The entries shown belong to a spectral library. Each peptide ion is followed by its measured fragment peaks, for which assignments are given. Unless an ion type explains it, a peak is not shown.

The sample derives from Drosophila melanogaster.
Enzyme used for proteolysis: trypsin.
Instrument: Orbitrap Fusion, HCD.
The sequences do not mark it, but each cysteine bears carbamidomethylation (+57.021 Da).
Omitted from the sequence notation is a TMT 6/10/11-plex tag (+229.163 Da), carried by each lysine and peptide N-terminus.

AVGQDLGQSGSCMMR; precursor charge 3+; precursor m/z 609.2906
x=112.09 y=39 "R-NH3 immonium"
x=133.04 y=41 "C(cam) immonium"
x=158.09 y=66 "y1-NH3"
x=175.12 y=316 "y1"
x=186.09 y=58 "internal GQ"
x=230.17 y=374 "cleaved tag"
x=273.12 y=42 "internal GQS"
x=273.21 y=45 "a1"
x=289.13 y=40 "y2-NH3"
x=301.21 y=150 "b1"
x=306.16 y=54 "y2"
x=372.28 y=41 "a2"
x=400.28 y=259 "b2"
x=437.20 y=85 "y3"
x=457.30 y=179 "b3"
x=557.36 y=67 "a4"
x=585.35 y=149 "b4"
x=597.23 y=87 "y4"
x=683.35 y=41 "b5-NH3"
x=684.26 y=46 "y5"
x=700.38 y=1000 "b5"
x=741.28 y=223 "y6"
x=828.31 y=366 "y7"
x=870.48 y=64 "b7"
x=939.35 y=40 "y8-NH3"
x=956.37 y=46 "y8"
x=995.38 y=41 "y9-H2O"
x=996.36 y=68 "y9-NH3"
x=1013.39 y=163 "y9"
Match confidence: confident

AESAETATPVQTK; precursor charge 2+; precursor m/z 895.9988
x=169.13 y=43 "internal PV-CO"
x=197.13 y=32 "internal PV"
x=230.17 y=766 "cleaved tag"
x=273.21 y=156 "a1"
x=301.21 y=219 "b1"
x=325.19 y=68 "internal PVQ"
x=376.28 y=288 "y1"
x=402.25 y=136 "a2"
x=426.23 y=31 "internal TPVQ"
x=430.25 y=319 "b2"
x=477.32 y=329 "y2"
x=489.29 y=72 "a3"
x=517.28 y=260 "b3"
x=560.32 y=98 "a4"
x=587.37 y=44 "y3-H2O"
x=588.32 y=230 "b4"
x=588.36 y=77 "y3-NH3"
x=605.38 y=358 "y3"
x=689.37 y=119 "a5"
x=704.45 y=61 "y4"
x=717.36 y=494 "b5"
x=783.49 y=41 "y5-H2O"
x=784.48 y=50 "y5-NH3"
x=790.41 y=78 "a6"
x=800.40 y=102 "b6-H2O"
x=801.50 y=1000 "y5"
x=818.41 y=382 "b6"
x=861.45 y=95 "a7"
x=871.44 y=130 "b7-H2O"
x=886.99 y=150 "prec-H2O++"
x=889.45 y=501 "b7"
x=902.55 y=186 "y6"
x=962.50 y=97 "a8"
x=972.48 y=192 "b8-H2O"
x=973.59 y=132 "y7"
x=990.49 y=532 "b8"
x=1074.64 y=145 "y8"
x=1158.62 y=31 "a10"
x=1186.61 y=101 "b10"
x=1203.68 y=68 "y9"
x=1274.71 y=48 "y10"
x=1314.67 y=75 "b11"
x=1361.74 y=76 "y11"
x=1490.79 y=50 "y12"
Match confidence: confident

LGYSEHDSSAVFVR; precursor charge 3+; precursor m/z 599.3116
x=110.07 y=1000 "H immonium"
x=120.08 y=247 "F immonium"
x=136.08 y=134 "Y immonium"
x=175.12 y=312 "y1"
x=230.17 y=713 "cleaved tag"
x=343.26 y=76 "b1"
x=400.27 y=105 "b2"
x=535.34 y=129 "a3"
x=563.34 y=176 "b3"
x=603.28 y=116 "b9++"
x=622.38 y=91 "a4"
x=650.37 y=170 "b4"
x=751.42 y=244 "a5"
x=765.43 y=247 "y7"
x=779.41 y=276 "b5"
x=880.45 y=285 "y8"
Match confidence: confident

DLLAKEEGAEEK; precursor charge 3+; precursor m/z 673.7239
x=230.17 y=1000 "cleaved tag"
x=317.20 y=64 "a1"
x=345.20 y=451 "b1"
x=376.27 y=331 "y1"
x=430.29 y=97 "a2"
x=458.28 y=301 "b2"
x=500.33 y=105 "b5++"
x=505.32 y=171 "y2"
x=564.86 y=128 "b6++"
x=571.36 y=278 "b3"
x=614.41 y=49 "a4"
x=629.38 y=205 "b7++"
x=634.36 y=104 "y3"
x=642.40 y=174 "b4"
x=657.88 y=92 "b8++"
x=667.72 y=98 "prec-H2O+++"
x=689.38 y=132 "y8++"
x=693.40 y=88 "b9++"
x=705.40 y=78 "y4"
x=724.90 y=170 "y9++"
x=757.92 y=153 "b10++"
x=762.42 y=332 "y5"
x=781.44 y=138 "y10++"
x=822.45 y=111 "b11++"
x=837.99 y=226 "y11++"
x=873.45 y=52 "y6-H2O"
x=891.46 y=162 "y6"
x=1020.50 y=194 "y7"
Match confidence: confident